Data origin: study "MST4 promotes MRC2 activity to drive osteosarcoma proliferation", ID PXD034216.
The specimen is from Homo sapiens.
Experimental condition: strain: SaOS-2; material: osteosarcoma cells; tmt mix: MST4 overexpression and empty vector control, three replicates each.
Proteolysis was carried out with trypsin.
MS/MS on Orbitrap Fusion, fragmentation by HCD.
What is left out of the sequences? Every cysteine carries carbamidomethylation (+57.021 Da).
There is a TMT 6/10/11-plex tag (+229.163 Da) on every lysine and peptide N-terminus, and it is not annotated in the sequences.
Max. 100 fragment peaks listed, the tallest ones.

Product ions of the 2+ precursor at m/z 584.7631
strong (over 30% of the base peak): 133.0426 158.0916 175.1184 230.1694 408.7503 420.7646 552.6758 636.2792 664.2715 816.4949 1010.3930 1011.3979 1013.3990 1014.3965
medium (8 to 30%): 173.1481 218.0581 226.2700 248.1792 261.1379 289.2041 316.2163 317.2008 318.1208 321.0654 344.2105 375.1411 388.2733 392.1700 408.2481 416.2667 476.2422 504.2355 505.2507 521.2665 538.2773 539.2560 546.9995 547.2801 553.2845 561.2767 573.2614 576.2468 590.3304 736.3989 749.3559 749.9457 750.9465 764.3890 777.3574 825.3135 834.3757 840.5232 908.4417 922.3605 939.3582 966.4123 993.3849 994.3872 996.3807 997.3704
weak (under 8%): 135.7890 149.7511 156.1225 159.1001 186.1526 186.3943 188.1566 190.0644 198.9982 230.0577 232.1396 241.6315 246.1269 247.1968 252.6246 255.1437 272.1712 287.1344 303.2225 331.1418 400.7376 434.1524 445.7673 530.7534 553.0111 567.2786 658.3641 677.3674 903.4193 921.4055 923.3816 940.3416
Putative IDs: {"NCCIGCR": "98%"}
Formula: C41[13C]4H78N15[15N]O14S3
Theoretical neutral mass: 1167.5150 Da
Precursor mass error: -2.9 ppm
Explained intensity: 37%
Cleavages seen: 6 of 6
Measured neutral mass: 1167.512 Da
Order not fixed by the main ion series: none
Labelled peaks: 175.1184 is y1, 392.1700 is y3, 505.2507 is y4, 825.3135 is y6, 344.2105 is b1, 504.2355 is b2, 664.2715 is b3, 777.3574 is b4, 834.3757 is b5, 158.0916 is y1-NH3, 318.1208 is y2-NH3, 375.1411 is y3-NH3, 316.2163 is a1, 476.2422 is a2, 636.2792 is a3, 749.3559 is a4, 576.2468 is precursor-NH3++, 331.1418 is internal CIG, 434.1524 is internal CCI, 133.0426 is Imm-C(cam), 230.1694 is whole tag